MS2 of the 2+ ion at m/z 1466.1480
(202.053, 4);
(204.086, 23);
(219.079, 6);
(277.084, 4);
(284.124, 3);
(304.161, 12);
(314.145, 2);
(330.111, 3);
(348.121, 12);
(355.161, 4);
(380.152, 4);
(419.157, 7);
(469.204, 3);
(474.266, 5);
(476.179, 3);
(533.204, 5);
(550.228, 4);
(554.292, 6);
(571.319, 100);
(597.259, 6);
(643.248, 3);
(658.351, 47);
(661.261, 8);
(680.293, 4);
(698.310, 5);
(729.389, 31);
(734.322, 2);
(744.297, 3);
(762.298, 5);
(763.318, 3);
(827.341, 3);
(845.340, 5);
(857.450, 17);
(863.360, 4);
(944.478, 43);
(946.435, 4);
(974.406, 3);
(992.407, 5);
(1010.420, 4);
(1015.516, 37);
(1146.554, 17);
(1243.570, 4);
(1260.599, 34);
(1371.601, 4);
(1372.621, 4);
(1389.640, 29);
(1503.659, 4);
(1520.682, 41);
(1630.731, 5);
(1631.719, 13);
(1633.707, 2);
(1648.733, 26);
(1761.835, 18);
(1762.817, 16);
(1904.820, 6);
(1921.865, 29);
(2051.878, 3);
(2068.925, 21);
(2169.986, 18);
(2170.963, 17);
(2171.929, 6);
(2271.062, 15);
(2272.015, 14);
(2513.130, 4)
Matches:
  AM(ox)EAGGQTTFC(cam)LQMENMASQASPGIER, 99%
Modified residues: oxidation on M2 and carbamidomethylation on C11 | Error: +5.0 ppm | Share of listed intensity explained: 84% | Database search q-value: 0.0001 | Protein's organism: Dreissena polymorpha | Residues whose order the peaks leave open: A1-M2, G24-I25, E26-R27
What each peak is:
  304.161 y2
  474.266 y4
  571.319 y5
  658.351 y6
  729.389 y7
  857.450 y8
  944.478 y9
  1015.516 y10
  1146.554 y11
  1260.599 y12
  1389.640 y13
  1520.682 y14
  1648.733 y15
  1761.835 y16
  1921.865 y17
  2068.925 y18
  2169.986 y19
  2513.130 y23
  219.079 b2
  348.121 b3
  419.157 b4
  476.179 b5
  533.204 b6
  661.261 b7
  762.298 b8
  863.360 b9
  1010.420 b10
  554.292 y5-NH3
  1243.570 y12-NH3
  1372.621 y13-NH3
  1503.659 y14-NH3
  1630.731 y15-H2O
  1631.719 y15-NH3
  1904.820 y17-NH3
  2051.878 y18-NH3
  284.124 b3-CH4SO
  330.111 b3-H2O
  355.161 b4-CH4SO
  469.204 b6-CH4SO
  597.259 b7-CH4SO
  643.248 b7-H2O
  698.310 b8-CH4SO
  744.297 b8-H2O
  845.340 b9-H2O
  992.407 b10-H2O
  277.084 internal-M(ox)E
  314.145 internal-AGGQ

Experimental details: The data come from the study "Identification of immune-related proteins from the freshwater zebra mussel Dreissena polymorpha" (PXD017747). Derived from Dreissena polymorpha. Digestion enzyme: trypsin. Acquisition was done on Q Exactive HF.